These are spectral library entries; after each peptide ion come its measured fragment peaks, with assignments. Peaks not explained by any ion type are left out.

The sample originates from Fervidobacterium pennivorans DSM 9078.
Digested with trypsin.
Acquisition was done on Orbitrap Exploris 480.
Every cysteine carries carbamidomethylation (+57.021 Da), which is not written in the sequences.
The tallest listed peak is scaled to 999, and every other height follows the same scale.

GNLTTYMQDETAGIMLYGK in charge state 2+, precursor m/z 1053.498
129.102 = 272 = y1-H2O
130.086 = 98 = y1-NH3
136.076 = 360 = immonium Y
147.113 = 189 = y1
155.045 = 140 = b2-NH3
172.072 = 999 = b2
186.123 = 124 = y2-H2O
204.134 = 817 = y2
215.139 = 161 = internal LT
237.123 = 103 = internal TY-CO
245.132 = 87 = internal IM
257.160 = 173 = a3
265.119 = 139 = internal TY
285.156 = 468 = b3
367.198 = 905 = y3
368.196 = 365 = b4-H2O
369.175 = 142 = b4-NH3
386.203 = 223 = b4
469.241 = 288 = b5-H2O
480.282 = 462 = y4
611.322 = 820 = y5
632.307 = 146 = b6-H2O
650.319 = 106 = b6
724.405 = 125 = y6
781.433 = 528 = y7
852.469 = 371 = y8
953.515 = 338 = y9
1082.555 = 278 = y10
1197.580 = 557 = y11
1307.624 = 136 = y12-H2O
1308.616 = 310 = y12-NH3
1325.635 = 454 = y12
1456.680 = 714 = y13
1619.746 = 370 = y14
1720.794 = 250 = y15
1722.771 = 141 = b16-NH3
Match probability: 99%

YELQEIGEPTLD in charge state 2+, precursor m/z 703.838
136.076 = 932 = immonium Y
247.129 = 438 = y2
265.120 = 258 = a2
293.113 = 479 = b2
406.201 = 211 = b3
427.219 = 197 = y4-H2O
445.231 = 999 = y4
645.300 = 143 = b5-H2O
663.308 = 244 = b5
776.385 = 134 = b6
962.465 = 141 = b8
Match probability: 99%

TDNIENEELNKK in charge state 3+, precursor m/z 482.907
129.102 = 999 = y1-H2O
130.086 = 331 = y1-NH3
147.113 = 651 = y1
189.087 = 649 = a2
199.072 = 90 = b2-H2O
217.082 = 601 = b2
275.208 = 98 = y2
331.125 = 121 = b3
357.174 = 133 = internal NIE
373.133 = 117 = internal ENE
389.253 = 238 = y3
416.217 = 91 = a4
437.736 = 91 = y7++
444.212 = 90 = b4
493.249 = 154 = y8-H2O++
502.255 = 137 = y8++
502.335 = 334 = y4
558.795 = 107 = y9++
615.817 = 127 = y10++
631.378 = 174 = y5
760.420 = 164 = y6
857.436 = 133 = y7-NH3
874.459 = 470 = y7
985.500 = 163 = y8-H2O
986.484 = 272 = y8-NH3
1003.504 = 767 = y8
Match probability: 99%